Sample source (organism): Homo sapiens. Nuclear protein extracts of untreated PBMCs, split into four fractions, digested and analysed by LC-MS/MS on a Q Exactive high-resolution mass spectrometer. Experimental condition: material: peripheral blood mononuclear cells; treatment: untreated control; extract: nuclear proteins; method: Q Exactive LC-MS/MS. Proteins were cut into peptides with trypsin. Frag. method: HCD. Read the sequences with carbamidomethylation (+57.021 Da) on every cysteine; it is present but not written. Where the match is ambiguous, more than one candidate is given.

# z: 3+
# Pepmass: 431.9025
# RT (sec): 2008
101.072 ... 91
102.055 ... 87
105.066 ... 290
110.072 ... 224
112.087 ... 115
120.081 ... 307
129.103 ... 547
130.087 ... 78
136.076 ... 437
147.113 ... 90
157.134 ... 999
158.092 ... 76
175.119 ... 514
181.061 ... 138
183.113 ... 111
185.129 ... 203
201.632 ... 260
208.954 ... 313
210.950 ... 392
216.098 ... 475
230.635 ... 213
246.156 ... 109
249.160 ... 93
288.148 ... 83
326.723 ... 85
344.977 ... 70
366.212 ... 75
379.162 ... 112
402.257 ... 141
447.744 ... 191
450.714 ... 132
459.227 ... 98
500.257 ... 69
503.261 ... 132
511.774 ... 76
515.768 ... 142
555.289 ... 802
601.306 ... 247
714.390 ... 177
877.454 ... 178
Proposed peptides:
1. ALSQYLTDRAR, secure
PTMs: none; Elemental formula: C55H92N18O18; Calculated monoisotopic mass: 1292.6837 Da; Mass error: +1.5 ppm; Explained intensity: 63%; From protein: Perforin-1 (PRF1, P14222)
Peak annotations: 101.072: immonium Q | 112.087: immonium R-NH3 | 136.076: immonium Y | 157.134: a2+ | 158.092: y1-NH3+ | 175.119: y1+ | 185.129: b2+ | 201.632: y3++ | 216.098: internal SQ | 246.156: y2+ | 366.212: y6++ | 379.162: internal SQY | 402.257: y3+ | 447.744: y7++ | 500.257: y4-NH3+ | 503.261: y8-NH3++ | 511.774: y8++ | 515.768: b9-H2O++ | 555.289: y9++ | 601.306: y5-NH3+ | 714.390: y6-NH3+ | 877.454: y7-NH3+